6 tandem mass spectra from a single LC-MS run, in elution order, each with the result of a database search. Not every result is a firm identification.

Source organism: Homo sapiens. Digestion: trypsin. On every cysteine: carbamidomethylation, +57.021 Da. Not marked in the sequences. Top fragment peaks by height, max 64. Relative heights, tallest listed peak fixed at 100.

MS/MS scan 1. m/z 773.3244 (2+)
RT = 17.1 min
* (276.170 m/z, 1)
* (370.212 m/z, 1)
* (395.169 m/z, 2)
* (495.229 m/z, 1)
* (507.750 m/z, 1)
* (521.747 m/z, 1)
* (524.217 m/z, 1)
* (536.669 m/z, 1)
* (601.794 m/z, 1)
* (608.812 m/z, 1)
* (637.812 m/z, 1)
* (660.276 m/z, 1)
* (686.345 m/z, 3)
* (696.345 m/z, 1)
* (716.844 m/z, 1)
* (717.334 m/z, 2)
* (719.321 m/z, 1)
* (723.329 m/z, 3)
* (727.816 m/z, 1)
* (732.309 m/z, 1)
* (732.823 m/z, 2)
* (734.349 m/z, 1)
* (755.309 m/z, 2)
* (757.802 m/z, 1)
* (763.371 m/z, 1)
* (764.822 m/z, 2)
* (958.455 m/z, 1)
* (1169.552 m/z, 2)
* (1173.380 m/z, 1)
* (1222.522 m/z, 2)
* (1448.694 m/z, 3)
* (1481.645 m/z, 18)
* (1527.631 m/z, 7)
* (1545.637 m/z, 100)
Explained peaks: 276.17 is y2 +TR, 717.33 is y5 +Y[Phospho]VV, 1222.52 is y10, 395.17 is b4, 524.22 is b5 +E, 536.67 is b9^2, 660.28 is y11-H2O^2, 764.82 is p-NH3^2, 1545.64 is p
Best candidate: HADAEM[Oxidation]TGY[Phospho]VVTR [probable]
Chemical formula: C61H97N18O25PS
Calculated mass: 1544.6331 Da
Backbone bonds with an ion: 6 of 12
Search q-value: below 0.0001
Measured neutral mass: 1544.634 Da
Order not fixed by the main ion series: H1-D3, M6-G8, T12-R13

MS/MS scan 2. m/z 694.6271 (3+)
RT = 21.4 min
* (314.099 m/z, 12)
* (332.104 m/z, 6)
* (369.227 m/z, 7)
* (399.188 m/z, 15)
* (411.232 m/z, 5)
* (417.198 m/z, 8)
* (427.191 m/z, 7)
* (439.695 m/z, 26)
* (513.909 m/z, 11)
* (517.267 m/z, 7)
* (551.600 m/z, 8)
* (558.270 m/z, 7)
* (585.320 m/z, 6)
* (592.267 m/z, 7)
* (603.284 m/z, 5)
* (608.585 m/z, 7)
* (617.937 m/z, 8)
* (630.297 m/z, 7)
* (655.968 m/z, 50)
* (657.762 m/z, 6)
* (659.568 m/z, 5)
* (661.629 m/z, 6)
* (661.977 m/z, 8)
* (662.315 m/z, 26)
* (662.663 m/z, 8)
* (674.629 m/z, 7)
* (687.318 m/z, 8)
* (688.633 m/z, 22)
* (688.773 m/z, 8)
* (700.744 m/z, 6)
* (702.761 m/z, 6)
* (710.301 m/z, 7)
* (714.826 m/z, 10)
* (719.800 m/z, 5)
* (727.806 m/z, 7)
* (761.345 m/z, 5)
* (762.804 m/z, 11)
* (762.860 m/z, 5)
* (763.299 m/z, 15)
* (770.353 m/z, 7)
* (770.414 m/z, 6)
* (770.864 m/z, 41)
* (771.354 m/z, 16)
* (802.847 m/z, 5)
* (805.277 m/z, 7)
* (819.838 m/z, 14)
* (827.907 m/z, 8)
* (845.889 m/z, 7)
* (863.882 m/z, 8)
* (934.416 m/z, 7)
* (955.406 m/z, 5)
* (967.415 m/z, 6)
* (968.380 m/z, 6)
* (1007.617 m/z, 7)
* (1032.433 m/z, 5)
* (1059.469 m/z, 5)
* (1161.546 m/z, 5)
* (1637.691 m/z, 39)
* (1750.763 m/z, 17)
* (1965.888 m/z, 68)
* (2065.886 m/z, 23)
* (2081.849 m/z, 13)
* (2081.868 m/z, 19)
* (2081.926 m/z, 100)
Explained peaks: 762.80 is y12^2, 1637.69 is y13 +L, 1750.76 is y14 +I, 332.10 is b3 +ESD, 558.27 is b5 +IL, 968.38 is b16^2, 770.35 is y13-H3PO4^2, 314.10 is b3-H2O, 661.98 is p-H3PO4^3, 688.63 is p-H2O^3, 2081.87 is p, 763.30 is y12^2 M+1
Best candidate: ESDILS[Phospho]DEDDDHRQTVK [likely] / ESDILSDEDDDHRQT[Phospho]VK [unlikely]
Measured neutral mass: 2080.859 Da

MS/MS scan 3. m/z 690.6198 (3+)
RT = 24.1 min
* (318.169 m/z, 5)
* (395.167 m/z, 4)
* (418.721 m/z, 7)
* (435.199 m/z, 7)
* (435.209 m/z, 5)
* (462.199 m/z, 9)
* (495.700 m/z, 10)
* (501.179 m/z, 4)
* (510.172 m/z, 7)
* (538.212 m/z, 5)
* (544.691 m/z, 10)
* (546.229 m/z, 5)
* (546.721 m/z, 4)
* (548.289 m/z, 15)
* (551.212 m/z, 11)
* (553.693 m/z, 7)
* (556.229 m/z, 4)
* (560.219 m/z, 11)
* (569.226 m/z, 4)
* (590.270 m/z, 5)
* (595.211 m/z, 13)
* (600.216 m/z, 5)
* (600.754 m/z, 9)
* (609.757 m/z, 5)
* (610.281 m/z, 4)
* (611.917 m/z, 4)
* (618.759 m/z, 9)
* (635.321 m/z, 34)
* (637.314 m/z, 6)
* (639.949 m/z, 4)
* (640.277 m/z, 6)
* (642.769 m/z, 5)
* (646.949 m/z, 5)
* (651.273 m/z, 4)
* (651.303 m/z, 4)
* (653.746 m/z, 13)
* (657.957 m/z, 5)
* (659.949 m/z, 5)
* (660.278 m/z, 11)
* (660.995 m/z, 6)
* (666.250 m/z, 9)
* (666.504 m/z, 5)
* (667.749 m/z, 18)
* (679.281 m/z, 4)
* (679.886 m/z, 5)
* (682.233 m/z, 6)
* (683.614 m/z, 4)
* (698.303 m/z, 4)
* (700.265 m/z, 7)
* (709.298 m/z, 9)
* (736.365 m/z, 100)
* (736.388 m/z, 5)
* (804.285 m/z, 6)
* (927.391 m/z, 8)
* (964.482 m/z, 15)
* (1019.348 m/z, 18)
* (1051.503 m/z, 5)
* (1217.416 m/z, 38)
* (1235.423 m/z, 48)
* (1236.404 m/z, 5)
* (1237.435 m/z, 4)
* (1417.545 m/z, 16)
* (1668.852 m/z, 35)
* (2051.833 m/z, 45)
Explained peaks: 435.20 is y3 +CQK, 548.29 is y4 +L, 635.32 is y5 +S, 318.17 is y5^2, 736.37 is y6 +T, 964.48 is y8 +EV, 1051.50 is y9 +S, 927.39 is y17^2, 640.28 is b7, 1019.35 is b10 +S[Phospho]PD, 510.17 is b10^2, 553.69 is b11^2 +S, 1235.42 is b12 +E, 667.75 is b13^2 +V, 709.30 is b8-H3PO4, 501.18 is b10-H2O^2, 544.69 is b11-H2O^2, 1217.42 is b12-H2O, 569.23 is b12-H3PO4^2, 618.76 is b13-H3PO4^2, 1417.55 is b14-H2O, 657.96 is p-H3PO4^3, 395.17 is internal EAGH, 462.20 is internal TSLC
Best candidate: SEAGHASS[Phospho]PDSEVTSLCQK [probable] / SEAGHAS[Phospho]SPDSEVTSLCQK [unlikely]
Chemical formula: C79H129N24O37PS
Calculated mass: 2068.8409 Da
Backbone bonds with an ion: 9 of 18
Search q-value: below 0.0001
Measured neutral mass: 2068.838 Da
Order not fixed by the main ion series: S1-E2, A3-S7, S8-D10, C17-K19

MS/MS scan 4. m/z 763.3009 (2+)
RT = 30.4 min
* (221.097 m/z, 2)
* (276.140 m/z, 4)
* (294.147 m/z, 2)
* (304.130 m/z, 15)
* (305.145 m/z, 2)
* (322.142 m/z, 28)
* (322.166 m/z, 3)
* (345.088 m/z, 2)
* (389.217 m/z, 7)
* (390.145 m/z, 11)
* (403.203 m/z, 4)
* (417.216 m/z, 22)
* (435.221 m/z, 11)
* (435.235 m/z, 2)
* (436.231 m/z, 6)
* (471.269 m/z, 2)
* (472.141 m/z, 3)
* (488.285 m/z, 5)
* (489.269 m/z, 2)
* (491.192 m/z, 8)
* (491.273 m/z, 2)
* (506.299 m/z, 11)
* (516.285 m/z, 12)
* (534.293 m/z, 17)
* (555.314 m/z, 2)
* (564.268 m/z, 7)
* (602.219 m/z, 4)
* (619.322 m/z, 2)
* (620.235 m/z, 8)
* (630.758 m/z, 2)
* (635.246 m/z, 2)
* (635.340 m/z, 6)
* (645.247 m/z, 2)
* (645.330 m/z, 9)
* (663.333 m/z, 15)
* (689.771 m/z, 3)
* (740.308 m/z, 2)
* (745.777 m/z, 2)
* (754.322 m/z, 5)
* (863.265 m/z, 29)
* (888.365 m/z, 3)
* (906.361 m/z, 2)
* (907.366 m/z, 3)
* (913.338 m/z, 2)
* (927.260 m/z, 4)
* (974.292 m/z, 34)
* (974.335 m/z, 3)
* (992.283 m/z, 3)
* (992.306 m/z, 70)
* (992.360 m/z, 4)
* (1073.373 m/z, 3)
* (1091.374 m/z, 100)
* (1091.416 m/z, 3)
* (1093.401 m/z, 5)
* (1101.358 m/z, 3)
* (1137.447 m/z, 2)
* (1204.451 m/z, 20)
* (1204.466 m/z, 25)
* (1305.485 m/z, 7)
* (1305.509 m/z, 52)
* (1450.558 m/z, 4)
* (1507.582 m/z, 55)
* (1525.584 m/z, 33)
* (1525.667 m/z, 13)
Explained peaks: 390.15 is y2 +Y[Phospho]K, 491.19 is y3 +T, 620.24 is y4 +E, 863.27 is y5 +Y[Phospho], 992.31 is y6 +E, 1091.37 is y7 +V, 1204.45 is y8 +L, 1305.51 is y9 +T, 322.14 is b3 +GYT, 435.22 is b4 +L, 534.29 is b5 +V, 663.33 is b6 +E, 906.36 is b7 +Y[Phospho], 602.22 is y4-H2O, 974.29 is y6-H2O, 1073.37 is y7-H2O, 1450.56 is y10-H2O, 304.13 is b3-H2O, 417.22 is b4-H2O, 516.29 is b5-H2O, 645.33 is b6-H2O, 888.37 is b7-H2O, 294.15 is a3, 506.30 is a5, 635.34 is a6, 1525.58 is p, 345.09 is internal TY[Phospho], 907.37 is b7 M+1
Best candidate: GYTLVEY[Phospho]ETY[Phospho]K [confident]
Chemical formula: C64H94N12O27P2
Calculated mass: 1524.5827 Da
Backbone bonds with an ion: 8 of 10
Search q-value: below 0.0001
Measured neutral mass: 1524.587 Da
Order not fixed by the main ion series: G1-Y2, Y10-K11

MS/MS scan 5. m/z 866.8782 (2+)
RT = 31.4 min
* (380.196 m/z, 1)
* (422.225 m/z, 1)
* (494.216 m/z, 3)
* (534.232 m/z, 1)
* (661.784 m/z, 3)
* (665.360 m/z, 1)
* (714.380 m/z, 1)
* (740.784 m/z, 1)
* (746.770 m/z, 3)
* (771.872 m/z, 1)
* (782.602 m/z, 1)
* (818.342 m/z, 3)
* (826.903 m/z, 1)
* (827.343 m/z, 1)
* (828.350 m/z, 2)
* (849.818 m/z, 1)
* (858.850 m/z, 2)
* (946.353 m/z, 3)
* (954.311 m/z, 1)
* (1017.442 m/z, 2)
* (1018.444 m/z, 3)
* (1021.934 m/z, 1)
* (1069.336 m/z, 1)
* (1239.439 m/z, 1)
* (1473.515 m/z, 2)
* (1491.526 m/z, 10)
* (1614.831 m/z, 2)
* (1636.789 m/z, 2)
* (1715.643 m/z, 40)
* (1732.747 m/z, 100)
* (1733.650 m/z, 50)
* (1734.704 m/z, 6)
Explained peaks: 946.35 is y7, 661.78 is y10^2 +TFK, 494.22 is b5-H2O, 1732.75 is p
Best candidate: [Gln->pyro-Glu]-QGLETFKPDY[Phospho]SEQK [unlikely] / [Gln->pyro-Glu]-QGLETFKPDYS[Phospho]EQK [unlikely]
Measured neutral mass: 1731.742 Da

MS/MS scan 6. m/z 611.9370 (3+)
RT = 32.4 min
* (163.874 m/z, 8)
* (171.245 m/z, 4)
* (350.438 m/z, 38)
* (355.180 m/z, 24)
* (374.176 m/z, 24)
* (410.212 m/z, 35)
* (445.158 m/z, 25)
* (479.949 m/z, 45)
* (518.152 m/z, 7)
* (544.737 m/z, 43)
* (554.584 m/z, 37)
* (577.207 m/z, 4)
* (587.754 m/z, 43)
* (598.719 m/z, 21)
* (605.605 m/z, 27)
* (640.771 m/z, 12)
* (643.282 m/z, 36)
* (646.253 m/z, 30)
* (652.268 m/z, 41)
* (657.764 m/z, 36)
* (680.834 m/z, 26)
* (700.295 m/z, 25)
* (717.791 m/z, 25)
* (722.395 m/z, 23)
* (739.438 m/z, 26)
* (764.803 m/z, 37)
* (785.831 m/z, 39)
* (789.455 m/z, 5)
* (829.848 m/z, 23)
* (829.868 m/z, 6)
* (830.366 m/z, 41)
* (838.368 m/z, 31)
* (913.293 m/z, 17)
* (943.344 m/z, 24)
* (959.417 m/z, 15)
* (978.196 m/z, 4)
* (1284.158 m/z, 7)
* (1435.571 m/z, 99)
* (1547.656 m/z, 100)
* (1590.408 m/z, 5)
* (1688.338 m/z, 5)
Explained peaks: 959.42 is y7, 587.75 is y9^2 +SQ, 652.27 is y10^2 +E, 717.79 is y11^2 +M, 1547.66 is y12 +I, 838.37 is y13^2 +Q, 829.85 is y13-NH3^2, 643.28 is b6-NH3, 374.18 is internal IME
Best candidate: SAQIMESQY[Phospho]GHLFDK [probable]
Chemical formula: C77H117N20O28PS
Calculated mass: 1832.7805 Da
Backbone bonds with an ion: 6 of 14
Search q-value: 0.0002
Measured neutral mass: 1832.789 Da
Order not fixed by the main ion series: S1-A2, S7-Q8, Y9-K15